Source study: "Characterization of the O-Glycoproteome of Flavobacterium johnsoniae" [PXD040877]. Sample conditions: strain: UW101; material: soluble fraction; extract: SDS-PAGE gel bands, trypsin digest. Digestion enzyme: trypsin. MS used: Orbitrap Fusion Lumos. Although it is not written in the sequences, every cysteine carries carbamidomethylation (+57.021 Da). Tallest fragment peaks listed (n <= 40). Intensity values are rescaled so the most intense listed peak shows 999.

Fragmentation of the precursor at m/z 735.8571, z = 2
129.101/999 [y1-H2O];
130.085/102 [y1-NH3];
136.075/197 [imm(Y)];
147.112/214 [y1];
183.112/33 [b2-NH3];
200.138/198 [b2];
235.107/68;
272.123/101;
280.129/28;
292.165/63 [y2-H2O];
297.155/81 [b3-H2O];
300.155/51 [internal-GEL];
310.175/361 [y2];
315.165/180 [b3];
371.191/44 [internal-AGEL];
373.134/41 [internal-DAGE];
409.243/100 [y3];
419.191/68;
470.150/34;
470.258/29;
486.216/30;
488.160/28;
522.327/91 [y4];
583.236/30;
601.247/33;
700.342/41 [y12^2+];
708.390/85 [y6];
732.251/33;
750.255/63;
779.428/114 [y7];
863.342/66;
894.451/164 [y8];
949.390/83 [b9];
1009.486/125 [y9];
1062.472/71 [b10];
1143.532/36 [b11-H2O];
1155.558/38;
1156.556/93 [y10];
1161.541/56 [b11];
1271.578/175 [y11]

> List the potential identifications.
  AKDFN[Deamidated]DAGELVYK 0.99

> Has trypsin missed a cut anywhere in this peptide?
The chain stayed uncut after K2, which makes 1.

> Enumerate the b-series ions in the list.
b2, b3, b9, b10 and b11.

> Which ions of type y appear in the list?
y1, y2, y3, y4, y6, y7, y8, y9, y10, y11 and y12.